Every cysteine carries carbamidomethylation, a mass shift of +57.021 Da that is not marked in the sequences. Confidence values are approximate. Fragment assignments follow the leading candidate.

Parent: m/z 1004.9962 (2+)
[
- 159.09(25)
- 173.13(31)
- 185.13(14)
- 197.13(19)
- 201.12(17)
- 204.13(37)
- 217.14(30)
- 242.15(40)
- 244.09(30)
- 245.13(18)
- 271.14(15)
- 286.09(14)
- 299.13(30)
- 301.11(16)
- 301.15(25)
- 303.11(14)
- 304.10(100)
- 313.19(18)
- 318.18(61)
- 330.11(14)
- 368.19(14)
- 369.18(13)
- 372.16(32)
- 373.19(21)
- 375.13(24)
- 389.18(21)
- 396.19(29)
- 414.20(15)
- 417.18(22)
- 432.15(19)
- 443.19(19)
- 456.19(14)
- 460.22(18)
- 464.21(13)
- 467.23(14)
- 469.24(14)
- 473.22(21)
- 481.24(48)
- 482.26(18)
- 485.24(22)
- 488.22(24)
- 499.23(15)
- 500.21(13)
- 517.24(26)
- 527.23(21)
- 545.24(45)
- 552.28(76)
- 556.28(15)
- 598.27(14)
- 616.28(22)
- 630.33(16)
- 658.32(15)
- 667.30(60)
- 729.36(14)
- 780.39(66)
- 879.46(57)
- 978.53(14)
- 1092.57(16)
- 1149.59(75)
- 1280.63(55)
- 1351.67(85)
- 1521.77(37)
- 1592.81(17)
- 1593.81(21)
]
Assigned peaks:
204.13  y2
318.18  y3
481.24  y4
552.28  y5
667.30  y6
780.39  y7
879.46  y8
978.53  y9
1092.57  y10
1149.59  y11
1280.63  y12
1351.67  y13
1521.77  y15
1592.81  y16
304.10  b3
417.18  b4
488.22  b5
545.24  b6
658.32  b7
729.36  b8
301.15  y3-NH3
464.21  y4-NH3
286.09  b3-H2O
527.23  b6-H2O
389.18  a4
460.22  a5
517.24  a6
630.33  a7
185.13  internal-IA
217.14  internal-MI-CO
242.15  internal-IAG
245.13  internal-MI
271.14  internal-GNV
303.11  internal-MGN
313.19  internal-NVV
373.19  internal-MIAG
1593.81  y16 13C
Sequences that fit:
#1 GDMIAGIAMGNVVLDAYNGK (prob. 99%)
Mods: none | Elemental formula: C86H141N23O28S2 | Matched intensity: 70% | Bond coverage: 16 of 19 | Precursor neutral mass: 2007.978 Da

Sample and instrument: Source species: Aliivibrio salmonicida LFI1238. Recorded for this sample: strain: LFI1238; medium: minimal medium with 1% beta-chitin as sole carbon source; time: mid-exponential phase. Enzymatic digestion was performed using trypsin. The peptide ions were fragmented by HCD; the mass spectrometer was Q Exactive.